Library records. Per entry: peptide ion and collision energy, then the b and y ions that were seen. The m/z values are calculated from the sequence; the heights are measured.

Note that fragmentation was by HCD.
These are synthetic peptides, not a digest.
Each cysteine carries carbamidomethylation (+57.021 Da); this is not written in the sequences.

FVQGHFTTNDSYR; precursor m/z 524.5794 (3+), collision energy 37
(175.119 340) y1
(247.144 190) b2
(338.182 100) y2
(375.203 10) b3
(425.214 970) y3
(540.241 250) y4
(569.283 90) b5
(570.757 280) y9^2
(599.268 80) y10^2
(654.284 570) y5
(663.297 40) y11^2
(712.831 70) y12^2
(755.332 460) y6
(856.380 1000) y7
(1003.448 980) y8
(1140.507 110) y9
(1197.528 120) y10

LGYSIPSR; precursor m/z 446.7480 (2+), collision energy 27
(171.113 230) b2
(175.119 60) y1
(236.648 20) y4^2
(262.151 10) y2
(334.176 50) b3
(359.204 940) y3
(361.695 110) y6^2
(421.208 60) b4
(472.288 300) y4
(559.320 930) y5
(722.383 500) y6
(779.405 1000) y7

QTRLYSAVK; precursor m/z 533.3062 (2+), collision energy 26
(147.113 710) y1
(246.181 250) y2
(317.218 50) y3
(375.201 40) b6^2
(386.215 70) b3
(404.250 70) y4
(410.719 180) b7^2
(460.253 60) b8^2
(567.314 40) y5
(662.362 50) b5
(680.398 40) y6
(749.394 100) b6
(820.431 880) b7
(919.500 1000) b8

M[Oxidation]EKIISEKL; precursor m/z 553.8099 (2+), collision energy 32
(132.102 280) y1
(260.197 1000) y2
(277.085 520) b2
(405.180 480) b3
(476.271 550) y4
(518.264 660) b4
(589.356 520) y5
(631.348 530) b5
(702.440 480) y6
(718.380 290) b6
(830.535 390) y7
(847.423 900) b7

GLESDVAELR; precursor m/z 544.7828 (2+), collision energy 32
(171.113 790) b2
(175.119 140) y1
(288.203 390) y2
(294.179 20) y5^2
(300.155 120) b3
(387.187 30) b4
(417.246 230) y3
(488.283 780) y4
(502.214 50) b5
(587.351 520) y5
(702.378 360) y6
(789.410 1000) y7
(918.453 690) y8

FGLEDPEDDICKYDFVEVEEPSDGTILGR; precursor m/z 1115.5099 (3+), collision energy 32
(175.119 40) y1
(205.097 110) b2
(232.140 80) y2
(318.181 120) b3
(345.224 60) y3
(447.224 80) b4
(458.248 110) y9^2
(458.309 20) y4
(559.356 20) y5
(562.251 200) b5
(616.378 350) y6
(659.304 10) b6
(731.405 50) y7
(788.346 30) b7
(791.840 10) b13^2
(818.437 80) y8
(849.354 60) b14^2
(903.373 30) b8
(915.489 1000) y9
(922.888 20) b15^2
(972.422 10) b16^2
(1018.400 30) b9
(1027.507 30) y18^2
(1036.943 30) b17^2
(1044.532 280) y10
(1107.523 20) y19^2
(1131.484 50) b10
(1173.575 370) y11
(1221.578 20) y21^2
(1272.643 190) y12
(1291.515 30) b11
(1392.139 100) y24^2
(1401.686 210) y13
(1419.610 10) b12
(1449.653 20) y25^2
(1500.754 50) y14
(1647.822 30) y15
(1697.700 20) b14
(1762.849 30) y16
(1925.913 10) y17